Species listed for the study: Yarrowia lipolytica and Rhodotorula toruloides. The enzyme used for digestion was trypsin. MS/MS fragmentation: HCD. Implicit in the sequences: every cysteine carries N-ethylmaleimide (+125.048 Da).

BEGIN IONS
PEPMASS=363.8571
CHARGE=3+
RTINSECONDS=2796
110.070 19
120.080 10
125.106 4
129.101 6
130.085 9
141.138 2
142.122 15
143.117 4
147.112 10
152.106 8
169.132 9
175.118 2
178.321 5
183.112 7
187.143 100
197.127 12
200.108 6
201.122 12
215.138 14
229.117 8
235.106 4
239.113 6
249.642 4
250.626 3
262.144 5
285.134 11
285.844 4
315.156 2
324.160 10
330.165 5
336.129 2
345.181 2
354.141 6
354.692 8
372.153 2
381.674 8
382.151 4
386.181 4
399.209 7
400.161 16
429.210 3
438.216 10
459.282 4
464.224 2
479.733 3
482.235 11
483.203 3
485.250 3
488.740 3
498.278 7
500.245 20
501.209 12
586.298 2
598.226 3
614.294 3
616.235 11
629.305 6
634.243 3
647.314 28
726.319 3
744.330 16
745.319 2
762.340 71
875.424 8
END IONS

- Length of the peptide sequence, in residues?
  The peptide has 9 residues.

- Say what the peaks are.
  147.11	y(1) +K
500.25	y(4) +HTN[Deamidated]
250.63	y(4)^2
647.31	y(5) +F
324.16	y(5)^2
762.34	y(6) +D
381.67	y(6)^2
875.42	y(7) +L
438.22	y(7)^2
488.74	y(8)^2 +T
215.14	b(2) +LT
129.10	y(1)-H2O
130.09	y(1)-NH3
482.24	y(4)-H2O
629.31	y(5)-H2O
315.16	y(5)-H2O^2
744.33	y(6)-H2O
745.32	y(6)-NH3
429.21	y(7)-H2O^2
479.73	y(8)-H2O^2
197.13	b(2)-H2O
187.14	a(2)
201.12	LD-CO internal
229.12	LD internal
239.11	HT internal
285.13	FH internal
330.17	TLD internal
336.13	HTN[Deamidated]-H2O internal
354.14	HTN[Deamidated] internal
386.18	FHT internal
400.16	DFH internal
501.21	DFHT internal
110.07	H immonium
120.08	F immonium

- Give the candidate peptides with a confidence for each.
    LTLDFHTN[Deamidated]K, probability 99%

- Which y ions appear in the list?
  y1, y4, y5, y6, y7 and y8.

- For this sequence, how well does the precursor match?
  The mass error is -0.7 ppm, as the calculated m/z is 363.8574.

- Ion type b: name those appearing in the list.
  b2.

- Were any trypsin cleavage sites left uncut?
  Zero missed sites.